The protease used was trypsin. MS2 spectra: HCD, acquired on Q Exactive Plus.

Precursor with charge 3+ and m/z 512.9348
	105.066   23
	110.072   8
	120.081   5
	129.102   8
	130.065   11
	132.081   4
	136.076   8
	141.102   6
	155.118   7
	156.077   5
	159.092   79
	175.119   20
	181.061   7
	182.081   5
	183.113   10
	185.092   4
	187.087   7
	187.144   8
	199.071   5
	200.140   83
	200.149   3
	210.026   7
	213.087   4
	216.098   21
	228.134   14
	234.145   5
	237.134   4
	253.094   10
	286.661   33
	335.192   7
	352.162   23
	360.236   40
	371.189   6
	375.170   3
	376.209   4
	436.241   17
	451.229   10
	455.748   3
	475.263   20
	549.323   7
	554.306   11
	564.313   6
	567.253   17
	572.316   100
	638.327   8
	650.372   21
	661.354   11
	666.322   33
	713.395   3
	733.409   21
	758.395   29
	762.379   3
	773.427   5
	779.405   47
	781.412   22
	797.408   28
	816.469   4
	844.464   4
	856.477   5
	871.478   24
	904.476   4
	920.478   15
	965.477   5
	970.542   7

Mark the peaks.
immonium H 110.072, immonium W 159.092, y(1) 175.119, int PD-CO 185.092, b(2)-NH3 199.071, int QV-CO 200.140, int PD 213.087, b(2) 216.098, int QV 228.134, int HV 237.134, int DH 253.094, y(5)(2+) 286.661, int VDH 352.162, y(3) 360.236, y(6)-NH3(2+) 371.189, y(7)(2+) 436.241, int VDHV 451.229, y(4) 475.263, y(9)(2+) 554.306, b(5) 567.253, y(5) 572.316, a(6) 638.327, y(11)(2+) 661.354, b(6) 666.322, y(6) 758.395, b(7)-NH3 762.379, b(7) 779.405, y(7) 871.478, b(8) 965.477, y(8) 970.542

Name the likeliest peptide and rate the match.
SQVDHVIWPDGKR
ID confidence: high, 99%
Runners-up: none found

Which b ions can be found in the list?
b2, b5, b6, b7 and b8.

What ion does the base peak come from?
mz=572.316; ion=y(5); description=the last 5 residues (PDGKR), charge 1+

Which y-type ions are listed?
y1, y3, y4, y5, y6, y7, y8, y9 and y11.

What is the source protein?
Adenosylhomocysteinase (AHCYL2, A0A8D1MHM6), residues 549 to 561; it is shared, with other genes numbering 2.